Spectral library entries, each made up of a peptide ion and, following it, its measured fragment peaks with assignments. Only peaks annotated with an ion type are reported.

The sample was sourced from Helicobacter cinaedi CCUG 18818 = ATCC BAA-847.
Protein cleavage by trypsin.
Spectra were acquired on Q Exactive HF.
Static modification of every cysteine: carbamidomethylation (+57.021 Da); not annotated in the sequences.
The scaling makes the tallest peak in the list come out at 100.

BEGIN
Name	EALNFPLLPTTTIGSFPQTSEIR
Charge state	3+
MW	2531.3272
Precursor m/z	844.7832
120.0809  22 "immonium F"
175.1198  10 "y(1)+"
183.1489  7 "int PL-CO"
199.1081  6 "int PT"
199.1803  6 "int LL-CO"
201.0870  10 "b(2)+"
211.1441  13 "int PL"
226.1185  6 "int PQ"
227.1750  6 "int LL"
228.1338  8 "int LN"
243.1350  4 "int EI"
262.1183  4 "int NF"
288.2023  12 "y(2)+"
296.1603  5 "b(3)-H2O+"
324.2268  9 "int PLL"
401.2050  4 "int PTTT"
410.2043  6 "b(4)-H2O+"
415.7206  15 "y(7)++"
428.2156  4 "b(4)+"
557.2690  18 "b(5)-H2O+"
575.2797  10 "b(5)+"
605.3242  11 "y(5)+"
733.3819  7 "y(6)+"
768.3945  4 "b(7)-NH3+"
785.4224  8 "b(7)+"
813.4127  4 "y(7)-NH3+"
830.4351  100 "y(7)+"
881.4827  8 "b(8)-NH3+"
898.5045  17 "b(8)+"
977.5020  15 "y(8)+"
1064.5319  18 "y(9)+"
1103.5400  6 "y(10)-H2O+"
1121.5587  72 "y(10)+"
1234.6418  13 "y(11)+"
1335.6813  5 "y(12)+"
END
Assignment confidence: 0.99

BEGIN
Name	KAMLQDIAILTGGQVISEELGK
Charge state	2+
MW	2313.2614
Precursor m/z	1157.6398
129.1023  27 "y(1)-H2O+"
147.1126  10 "y(1)+"
204.1341  44 "y(2)+"
313.1686  15 "b(3)-H2O+"
317.2181  47 "y(3)+"
331.1794  21 "b(3)+"
344.1566  14 "int TGGQ"
346.1246  17 "int SEE"
357.1761  21 "int LQD"
373.1896  10 "int MLQ"
416.2694  16 "a(4)+"
444.2668  39 "b(4)+"
446.2611  33 "y(4)+"
459.2077  11 "int ISEE"
488.2167  19 "int MLQD"
555.2959  12 "b(5)-NH3+"
572.3219  29 "b(5)+"
575.3022  24 "y(5)+"
662.3353  100 "y(6)+"
687.3491  66 "b(6)+"
770.4319  14 "b(15)++"
772.4399  21 "a(7)+"
775.4195  50 "y(7)+"
782.4246  10 "b(7)-H2O+"
783.4040  10 "b(7)-NH3+"
800.4332  59 "b(7)+"
843.4751  10 "a(8)+"
854.4467  11 "b(8)-NH3+"
871.4694  71 "b(8)+"
874.4875  23 "y(8)+"
956.5562  12 "a(9)+"
984.5534  86 "b(9)+"
1059.5693  16 "y(10)+"
1097.6375  50 "b(10)+"
1116.5894  57 "y(11)+"
1149.1322  11 "precursor-NH3++"
1198.6814  22 "b(11)+"
1217.6368  70 "y(12)+"
1330.7222  79 "y(13)+"
1440.7886  11 "b(14)+"
1443.8030  39 "y(14)+"
1514.8446  55 "y(15)+"
1539.8594  14 "b(15)+"
1627.9231  18 "y(16)+"
1742.9581  16 "y(17)+"
END
Assignment confidence: 0.99

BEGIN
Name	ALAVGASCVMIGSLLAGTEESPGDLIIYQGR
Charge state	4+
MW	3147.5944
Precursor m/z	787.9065
136.0760  5 "immonium Y"
157.1344  17 "a(2)+"
175.1195  10 "y(1)+"
185.1285  25 "b(2)+"
199.1817  10 "int LL-CO"
227.1752  8 "int LL"
231.0972  8 "int TE"
232.1413  16 "y(2)+"
240.1343  6 "int IGS-H2O"
256.1651  30 "b(3)+"
258.1464  5 "int IGS"
259.0933  6 "int EE"
270.1071  30 "int PGD"
327.2404  12 "a(4)+"
355.2386  8 "b(4)+"
357.1372  8 "int SPGD"
360.2018  17 "y(3)+"
371.2293  6 "int IGSL"
383.1931  12 "int PGDL"
412.2585  8 "b(5)+"
483.2957  7 "b(6)+"
523.2617  73 "y(4)+"
566.3112  15 "y(10)++"
636.3454  100 "y(5)+"
749.4331  39 "y(6)+"
829.4178  11 "b(9)+"
862.5110  17 "y(7)+"
960.4636  20 "b(10)+"
1034.5597  11 "y(9)+"
1073.5388  9 "b(11)+"
1131.6149  73 "y(10)+"
1199.5858  14 "b(13)-H2O+"
1217.6151  7 "b(13)+"
1347.6760  7 "y(12)+"
END
Assignment confidence: 0.99

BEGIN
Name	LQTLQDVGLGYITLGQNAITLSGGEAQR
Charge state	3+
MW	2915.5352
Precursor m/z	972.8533
136.0757  16 "immonium Y"
175.1190  16 "y(1)+"
186.0873  5 "int GQ"
187.1436  11 "int TL-CO"
197.1288  7 "int TL-H2O"
215.1393  11 "int TL"
225.1230  5 "b(2)-NH3+"
242.1496  22 "b(2)+"
244.0933  7 "int QD"
299.1712  7 "int LGQ"
300.1292  4 "int GQN"
325.1881  12 "b(3)-H2O+"
343.1995  17 "b(3)+"
357.1783  5 "int LQD"
371.1672  7 "int GQNA"
374.2148  13 "y(3)+"
435.2236  5 "int GYIT"
438.2700  5 "b(4)-H2O+"
456.2831  5 "b(4)+"
458.2257  6 "int TLQD"
503.2554  4 "y(4)+"
560.2776  10 "y(5)+"
617.2983  40 "y(6)+"
664.3292  4 "y(13)-NH3++"
681.3517  6 "b(6)-H2O+"
699.3712  7 "b(6)+"
704.3315  66 "y(7)+"
780.4239  6 "b(7)-H2O+"
798.4402  5 "b(7)+"
817.4150  33 "y(8)+"
855.4540  7 "b(8)+"
901.4463  5 "y(9)-NH3+"
918.4630  100 "y(9)+"
951.5244  8 "b(9)-NH3+"
968.5342  5 "b(9)+"
1025.5544  7 "b(10)+"
1031.5469  47 "y(10)+"
1102.5846  19 "y(11)+"
1188.6256  7 "b(11)+"
1216.6287  22 "y(12)+"
1284.6884  5 "b(12)-NH3+"
1344.6710  8 "y(13)+"
1401.7080  29 "y(14)+"
1514.7778  5 "y(15)+"
END
Assignment confidence: 0.99

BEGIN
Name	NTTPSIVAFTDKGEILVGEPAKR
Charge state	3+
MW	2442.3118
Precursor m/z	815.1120
129.1021  10 "int VG-CO"
157.0969  4 "int VG"
167.0818  4 "int PS-H2O"
175.1190  19 "y(1)+"
185.0917  15 "int PS"
188.1027  15 "a(2)+"
198.0873  17 "b(2)-H2O+"
199.0713  17 "b(2)-NH3+"
216.0976  71 "b(2)+"
280.1652  15 "int PSI-H2O"
298.1755  18 "int PSI"
299.1344  18 "b(3)-H2O+"
317.1446  8 "b(3)+"
378.7210  4 "y(7)++"
397.2446  11 "int PSIV"
468.2839  7 "int PSIVA"
471.3036  39 "y(4)+"
600.3496  7 "y(5)+"
615.3481  6 "int PSIVAF"
648.8840  7 "y(12)++"
657.3678  58 "y(6)+"
709.7349  7 "y(20)+++"
756.4357  36 "y(7)+"
756.9200  8 "y(14)++"
830.4572  16 "y(15)++"
865.9742  28 "y(16)++"
869.5196  33 "y(8)+"
915.5092  36 "y(17)++"
972.0504  11 "y(18)++"
982.6078  14 "y(9)+"
1015.5657  15 "y(19)++"
1055.0831  6 "y(20)-H2O++"
1055.5869  10 "y(20)-NH3++"
1064.0939  100 "y(20)++"
1111.6534  6 "y(10)+"
1114.6185  18 "y(21)++"
1168.6703  33 "y(11)+"
1296.7668  15 "y(12)+"
1411.7893  8 "y(13)+"
1512.8315  13 "y(14)+"
1659.9006  8 "y(15)+"
1730.9528  10 "y(16)+"
END
Assignment confidence: 0.99